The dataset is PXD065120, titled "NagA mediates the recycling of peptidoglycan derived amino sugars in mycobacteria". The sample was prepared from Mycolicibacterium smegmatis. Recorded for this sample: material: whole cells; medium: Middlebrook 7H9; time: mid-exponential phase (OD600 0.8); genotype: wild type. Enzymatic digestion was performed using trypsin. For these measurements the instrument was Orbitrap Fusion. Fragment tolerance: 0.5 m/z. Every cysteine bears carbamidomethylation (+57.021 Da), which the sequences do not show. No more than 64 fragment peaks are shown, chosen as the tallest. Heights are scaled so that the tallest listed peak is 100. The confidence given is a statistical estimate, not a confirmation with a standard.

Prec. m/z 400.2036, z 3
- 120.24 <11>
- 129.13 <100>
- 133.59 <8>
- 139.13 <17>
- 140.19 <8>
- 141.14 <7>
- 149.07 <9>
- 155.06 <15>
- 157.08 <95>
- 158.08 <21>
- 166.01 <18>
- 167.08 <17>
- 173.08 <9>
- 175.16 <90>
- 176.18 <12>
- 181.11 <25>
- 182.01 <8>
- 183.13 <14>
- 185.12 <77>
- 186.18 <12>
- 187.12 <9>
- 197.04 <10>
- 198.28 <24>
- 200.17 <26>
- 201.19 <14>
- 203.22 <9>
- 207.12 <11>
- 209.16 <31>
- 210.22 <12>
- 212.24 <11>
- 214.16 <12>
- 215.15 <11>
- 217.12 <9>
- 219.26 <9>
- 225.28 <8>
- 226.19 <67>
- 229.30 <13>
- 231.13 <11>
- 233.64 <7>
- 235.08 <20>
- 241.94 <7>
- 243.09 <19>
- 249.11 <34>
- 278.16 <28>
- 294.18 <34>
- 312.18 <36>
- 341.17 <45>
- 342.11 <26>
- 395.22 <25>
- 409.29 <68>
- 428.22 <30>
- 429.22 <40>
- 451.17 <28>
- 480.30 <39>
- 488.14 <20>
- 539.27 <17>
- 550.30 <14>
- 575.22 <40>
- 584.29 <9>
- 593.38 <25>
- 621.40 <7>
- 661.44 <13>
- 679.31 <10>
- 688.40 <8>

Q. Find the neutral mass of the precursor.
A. Computed: 1197.589 Da. Method: (m/z − 1.00728) × 3.

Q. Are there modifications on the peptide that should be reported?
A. Modifications to report: none.

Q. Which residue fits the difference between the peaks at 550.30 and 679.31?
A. The gap is 129.01, which matches glutamate (E), residue mass 129.04.

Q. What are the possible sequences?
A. RHEPEVFER, probability 0.98

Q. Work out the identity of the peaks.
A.
  120.24 Imm-F
  129.13 a1
  157.08 y1-H2O
  175.16 y1
  212.24 b3(2+)
  226.19 y3(2+)
  294.18 b2
  395.22 a3
  451.17 y3
  550.30 y4
  679.31 y5

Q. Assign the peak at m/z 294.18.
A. The ion b2 accounts for m/z 294.18: the first 2 residues (RH), charge 1+.